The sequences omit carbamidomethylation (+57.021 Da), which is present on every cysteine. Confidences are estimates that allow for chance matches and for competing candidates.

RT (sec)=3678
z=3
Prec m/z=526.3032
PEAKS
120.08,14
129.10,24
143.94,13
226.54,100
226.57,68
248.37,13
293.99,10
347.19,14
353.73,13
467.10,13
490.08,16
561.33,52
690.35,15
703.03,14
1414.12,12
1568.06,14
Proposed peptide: KVYAVVNLETLEAK (weak)
Assignments: 347.19 is y3 | 690.35 is y6 | 561.33 is b5 | 129.10 is y1-H2O

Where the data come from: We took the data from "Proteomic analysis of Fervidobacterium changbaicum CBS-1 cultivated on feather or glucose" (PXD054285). The sample comes from Fervidobacterium changbaicum. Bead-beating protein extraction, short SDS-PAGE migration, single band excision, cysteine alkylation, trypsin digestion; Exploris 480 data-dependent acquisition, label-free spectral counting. Sample details: strain: CBS-1; genome: CP026721. Digestion of the proteins employed trypsin. Mass spectrometer used: Orbitrap Exploris 480.